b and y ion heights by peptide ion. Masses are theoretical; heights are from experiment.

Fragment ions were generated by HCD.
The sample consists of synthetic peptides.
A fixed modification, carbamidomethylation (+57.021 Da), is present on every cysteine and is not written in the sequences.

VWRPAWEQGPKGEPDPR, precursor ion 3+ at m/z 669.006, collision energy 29
175.119, 11 y(1) / 272.172, 95 y(2) / 442.256, 7 b(3) /
484.251, 2 y(4) / 555.778, 3 b(9)++ / 604.304, 2 b(10)++ /
668.352, 88 b(11)++ / 696.862, 3 b(12)++ / 761.383, 20 b(13)++ /
782.381, 2 y(14)++ / 796.425, 3 b(6) / 867.423, 100 b(15)++ /
925.468, 7 b(7) / 952.485, 2 y(9) / 1053.526, 5 b(8) /
1110.548, 6 b(9) / 1207.601, 2 b(10)

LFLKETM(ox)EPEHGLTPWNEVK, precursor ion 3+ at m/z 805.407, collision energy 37
147.113, 44 y(1) / 246.181, 43 y(2) / 261.160, 100 b(2) /
374.244, 8 b(3) / 375.224, 9 y(3) / 489.267, 22 y(4) /
502.339, 2 b(4) / 590.809, 19 y(10)++ / 631.381, 12 b(5) /
675.346, 8 y(5) / 686.334, 8 b(11)++ / 703.857, 12 y(12)++ /
714.845, 5 b(12)++ / 732.429, 3 b(6) / 768.378, 3 y(13)++ /
771.387, 4 b(13)++ / 772.399, 72 y(6) / 821.911, 9 b(14)++ /
873.446, 23 y(7) / 892.420, 7 y(15)++ / 956.941, 7 y(16)++ /
986.531, 6 y(8) / 1008.507, 7 b(8) / 1020.988, 5 y(17)++ /
1043.552, 33 y(9) / 1077.530, 4 y(18)++ / 1180.611, 9 y(10) /
1234.602, 3 b(10) / 1309.654, 2 y(11) / 1371.661, 3 b(11) /
1406.706, 10 y(12)

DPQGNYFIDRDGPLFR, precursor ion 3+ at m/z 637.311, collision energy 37
175.119, 46 y(1) / 213.087, 22 b(2) / 266.666, 1 y(4)++ /
322.187, 6 y(2) / 341.146, 19 b(3) / 398.167, 3 b(4) /
430.741, 72 y(7)++ / 435.271, 2 y(3) / 488.254, 17 y(8)++ /
512.210, 1 b(5) / 532.324, 8 y(4) / 544.796, 29 y(9)++ /
589.346, 100 y(5) / 618.330, 34 y(10)++ / 699.862, 24 y(11)++ /
704.373, 12 y(6) / 756.883, 17 y(12)++ / 785.394, 94 y(13)++ /
849.423, 32 y(14)++ / 860.474, 2 y(7)

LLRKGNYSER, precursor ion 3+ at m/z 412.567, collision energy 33
175.119, 49 y(1) / 277.632, 4 y(4)++ / 284.700, 14 b(5)++ /
304.162, 20 y(2) / 341.722, 7 b(6)++ / 383.277, 69 b(3) /
391.194, 100 y(3) / 423.253, 2 b(7)++ / 427.212, 5 y(7)++ /
466.769, 2 b(8)++ / 511.371, 26 b(4) / 554.257, 77 y(4) /
568.393, 29 b(5) / 668.300, 23 y(5) / 682.436, 8 b(6) /
725.321, 51 y(6) / 853.416, 6 y(7)

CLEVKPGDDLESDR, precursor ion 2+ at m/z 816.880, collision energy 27
175.119, 9 y(1) / 274.122, 16 b(2) / 377.178, 4 y(3) /
403.165, 62 b(3) / 502.233, 23 b(4) / 566.267, 8 y(10)++ /
615.802, 6 y(11)++ / 619.305, 7 y(5) / 630.328, 3 b(5) /
680.323, 6 y(12)++ / 734.332, 7 y(6) / 736.865, 3 y(13)++ /
899.429, 3 b(8) / 906.380, 4 y(8) / 1003.433, 100 y(9) /
1014.456, 4 b(9) / 1131.528, 23 y(10) / 1230.596, 10 y(11) /
1359.639, 6 y(12) / 1458.642, 4 b(13)

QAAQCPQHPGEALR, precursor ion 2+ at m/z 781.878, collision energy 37
175.119, 22 y(1) / 200.103, 47 b(2) / 271.140, 30 b(3) /
288.203, 9 y(2) / 359.240, 18 y(3) / 399.199, 13 b(4) /
502.767, 15 y(9)++ / 642.357, 88 y(6) / 779.416, 27 y(7) /
1004.527, 100 y(9) / 1164.558, 23 y(10) / 1275.553, 9 b(12) /
1363.654, 10 y(12)

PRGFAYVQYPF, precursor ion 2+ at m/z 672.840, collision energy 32
166.086, 11 y(1) / 263.139, 100 y(2) / 346.679, 3 b(6)++ /
396.214, 4 b(7)++ / 426.202, 11 y(3) / 460.243, 3 b(8)++ /
529.288, 3 b(5) / 692.352, 20 b(6) / 791.420, 16 b(7) /
919.478, 45 b(8) / 1082.542, 37 b(9)

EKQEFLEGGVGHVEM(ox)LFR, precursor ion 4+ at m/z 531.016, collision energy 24
175.119, 2 y(1) / 258.145, 1 b(2) / 322.187, 2 y(2) /
331.661, 2 b(5)++ / 368.527, 2 y(9)+++ / 386.203, 1 b(3) /
387.534, 2 y(10)+++ / 388.203, 3 b(6)++ / 406.541, 4 y(11)+++ /
435.271, 2 y(3) / 449.556, 1 y(12)+++ / 452.724, 3 b(7)++ /
474.242, 4 y(7)++ / 487.250, 2 y(13)+++ / 502.753, 25 y(8)++ /
515.246, 3 b(4) / 552.287, 5 y(9)++ / 580.798, 16 y(10)++ /
582.307, 3 y(4) / 609.308, 100 y(11)++ / 662.314, 14 b(5) /
673.830, 68 y(12)++ / 711.349, 4 y(5) / 730.372, 10 y(13)++ /
775.398, 5 b(6) / 810.418, 3 y(6) / 904.441, 1 b(7) /
947.477, 1 y(7) / 1004.498, 2 y(8)

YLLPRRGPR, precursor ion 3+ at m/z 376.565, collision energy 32
175.119, 18 y(1) / 243.151, 5 y(4)++ / 272.172, 5 y(2) /
277.155, 23 b(2) / 329.193, 17 y(3) / 369.728, 43 y(6)++ /
400.250, 3 b(6)++ / 426.270, 80 y(7)++ / 482.812, 100 y(8)++ /
485.294, 3 y(4)

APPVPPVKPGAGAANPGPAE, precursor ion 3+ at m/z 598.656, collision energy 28
148.060, 48 y(1) / 169.097, 60 b(2) / 219.098, 6 y(2) /
266.150, 33 b(3) / 316.150, 70 y(3) / 365.218, 54 b(4) /
373.172, 9 y(4) / 462.271, 5 b(5) / 470.225, 100 y(5) /
534.814, 3 b(12)++ / 570.332, 9 b(13)++ / 605.851, 7 b(14)++ /
618.323, 3 y(14)++ / 662.872, 44 b(15)++ / 711.399, 5 b(16)++ /
715.375, 26 y(16)++ / 739.909, 32 b(17)++ / 788.436, 7 b(18)++ /
813.436, 11 y(18)++ / 823.954, 5 b(19)++ / 854.400, 9 y(10) /
1210.694, 3 b(14)

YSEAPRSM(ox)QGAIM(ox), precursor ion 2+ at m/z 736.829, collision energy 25
166.053, 100 y(1) / 251.103, 15 b(2) / 279.137, 73 y(2) /
350.174, 7 y(3) / 380.145, 15 b(3) / 407.196, 10 y(4) /
451.182, 20 b(4) / 511.742, 7 y(9)++ / 533.735, 1 b(9)++ /
535.254, 4 y(5) / 547.260, 7 y(10)++ / 548.235, 1 b(5) /
562.245, 11 b(10)++ / 597.764, 46 b(11)++ / 611.781, 6 y(11)++ /
654.306, 21 b(12)++ / 655.297, 6 y(12)++ / 704.336, 5 b(6) /
769.322, 2 y(7) / 791.368, 1 b(7) / 925.423, 1 y(8) /
938.404, 5 b(8) / 1022.476, 31 y(9) / 1066.462, 9 b(9) /
1093.513, 8 y(10) / 1123.484, 7 b(10) / 1194.521, 37 b(11) /
1222.555, 3 y(11) / 1307.605, 33 b(12) / 1309.588, 1 y(12)

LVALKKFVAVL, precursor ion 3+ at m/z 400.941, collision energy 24
132.102, 100 y(1) / 213.160, 77 b(2) / 231.170, 11 y(2) /
284.197, 22 b(3) / 397.281, 3 b(4) / 400.773, 3 b(7)++ /
450.307, 3 b(8)++ / 459.313, 5 y(8)++ / 485.826, 20 b(9)++ /
494.831, 91 y(9)++ / 535.360, 27 b(10)++ / 544.366, 50 y(10)++ /
676.439, 1 y(6) / 800.539, 3 b(7) / 804.534, 4 y(7) /
899.608, 4 b(8) / 970.645, 7 b(9)

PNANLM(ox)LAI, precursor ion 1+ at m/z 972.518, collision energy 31
212.103, 23 b(2) / 283.140, 27 b(3) / 397.183, 100 b(4) /
510.267, 60 b(5) / 657.302, 38 b(6) / 770.387, 32 b(7) /
841.424, 27 b(8)